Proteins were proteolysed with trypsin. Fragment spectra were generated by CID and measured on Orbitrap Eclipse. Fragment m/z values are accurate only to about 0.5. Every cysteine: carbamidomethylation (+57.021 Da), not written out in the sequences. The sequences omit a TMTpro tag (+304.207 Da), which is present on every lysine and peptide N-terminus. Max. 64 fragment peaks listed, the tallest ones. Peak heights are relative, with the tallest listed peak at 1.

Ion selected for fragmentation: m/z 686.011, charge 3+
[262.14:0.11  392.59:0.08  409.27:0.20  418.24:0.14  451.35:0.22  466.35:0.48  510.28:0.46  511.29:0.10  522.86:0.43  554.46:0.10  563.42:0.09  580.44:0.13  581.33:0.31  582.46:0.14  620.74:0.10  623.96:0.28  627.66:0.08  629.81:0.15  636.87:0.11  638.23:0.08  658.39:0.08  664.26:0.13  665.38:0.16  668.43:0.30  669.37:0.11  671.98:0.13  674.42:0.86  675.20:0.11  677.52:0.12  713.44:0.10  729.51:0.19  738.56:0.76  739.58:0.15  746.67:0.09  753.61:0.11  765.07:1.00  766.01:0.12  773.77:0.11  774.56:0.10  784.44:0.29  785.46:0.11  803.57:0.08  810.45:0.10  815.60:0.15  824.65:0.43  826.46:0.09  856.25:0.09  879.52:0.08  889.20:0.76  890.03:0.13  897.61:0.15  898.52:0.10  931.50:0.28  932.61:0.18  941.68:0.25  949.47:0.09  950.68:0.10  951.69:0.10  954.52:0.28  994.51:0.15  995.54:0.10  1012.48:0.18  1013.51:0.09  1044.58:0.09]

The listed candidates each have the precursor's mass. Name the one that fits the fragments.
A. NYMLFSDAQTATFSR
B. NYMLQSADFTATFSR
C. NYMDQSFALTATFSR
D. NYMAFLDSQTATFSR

D, that is, NYMAFLDSQTATFSR. The number of matched b and y ions is 9 for A, 9 for B, 8 for C and 14 for D.

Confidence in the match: 0.99
Assignments:
  262.14 y2
  409.27 y3
  466.35 b5++
  510.28 y4
  511.29 y4 M+1
  522.86 b6++
  563.42 y10++
  580.44 b7++
  581.33 y5
  582.46 y5 M+1
  623.96 b8++
  627.66 y11-H2O++
  636.87 y11++
  665.38 y6-NH3
  713.44 b3
  738.56 b10++
  765.07 b11-H2O++
  784.44 b4
  785.46 b4 M+1
  810.45 y7
  815.60 b12-H2O++
  824.65 b12++
  879.52 y8-H2O
  889.20 b13-H2O++
  931.50 b5
  932.61 b5 M+1
  941.68 b14++
  1012.48 y9
  1013.51 y9 M+1
  1044.58 b6